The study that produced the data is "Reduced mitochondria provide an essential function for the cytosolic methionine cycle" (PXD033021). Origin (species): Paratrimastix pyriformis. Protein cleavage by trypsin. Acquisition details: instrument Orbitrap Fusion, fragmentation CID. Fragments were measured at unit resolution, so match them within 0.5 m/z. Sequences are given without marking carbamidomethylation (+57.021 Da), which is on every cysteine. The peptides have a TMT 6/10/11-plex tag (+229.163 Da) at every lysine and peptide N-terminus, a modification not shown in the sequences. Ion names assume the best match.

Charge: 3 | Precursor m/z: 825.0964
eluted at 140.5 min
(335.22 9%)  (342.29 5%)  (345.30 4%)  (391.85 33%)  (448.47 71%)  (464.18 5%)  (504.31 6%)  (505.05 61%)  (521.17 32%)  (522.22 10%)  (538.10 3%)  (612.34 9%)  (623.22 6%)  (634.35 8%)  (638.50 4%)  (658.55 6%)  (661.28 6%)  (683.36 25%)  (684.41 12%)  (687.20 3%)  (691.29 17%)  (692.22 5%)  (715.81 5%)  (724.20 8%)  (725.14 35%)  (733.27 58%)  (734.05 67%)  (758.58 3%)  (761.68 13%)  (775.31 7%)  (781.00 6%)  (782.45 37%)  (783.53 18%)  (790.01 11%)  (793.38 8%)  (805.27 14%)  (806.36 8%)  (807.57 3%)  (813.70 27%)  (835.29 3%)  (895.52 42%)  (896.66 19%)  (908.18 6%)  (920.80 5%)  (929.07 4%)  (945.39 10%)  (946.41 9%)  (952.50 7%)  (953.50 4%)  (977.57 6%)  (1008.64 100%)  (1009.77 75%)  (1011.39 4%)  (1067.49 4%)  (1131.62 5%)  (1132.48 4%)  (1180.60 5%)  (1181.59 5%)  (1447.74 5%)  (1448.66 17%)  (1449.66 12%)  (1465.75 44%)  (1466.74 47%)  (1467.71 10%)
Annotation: 335.22 y2, 464.18 y3, 521.17 y4, 691.29 y6, 805.27 y7, 952.50 y8, 1180.60 y10, 1465.75 y13, 733.27 y13^2, 790.01 y14^2, 345.30 b1, 612.34 b4, 683.36 b5, 782.45 b6, 391.85 b6^2, 895.52 b7, 448.47 b7^2, 1008.64 b8, 761.68 b13^2, 1448.66 y13-17, 781.00 y14-18^2, 638.50 b11-18^2, 522.22 y4 isotope, 684.41 b5 isotope, 692.22 y6 isotope, 783.53 b6 isotope, 806.36 y7 isotope, 896.66 b7 isotope, 953.50 y8 isotope, 1009.77 b8 isotope, 1181.59 y10 isotope, 1449.66 y13-17 isotope, 1466.74 y13 isotope
Peptide call: DPGLAVLIPTSNNFNGLGECR (0.99)
Modified residues: only the fixed ones
Chemical formula: C104[13C]4H174N29[15N]O34S
Theoretical neutral mass: 2472.2634 Da
Precursor mass error: +1.6 ppm
Explained intensity: 69%
Backbone bonds with an ion: 13 of 20
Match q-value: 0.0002
Precursor neutral mass: 2472.267 Da
Stretches of unproven order: P2-L4, P9-S11, G16-L17, C20-R21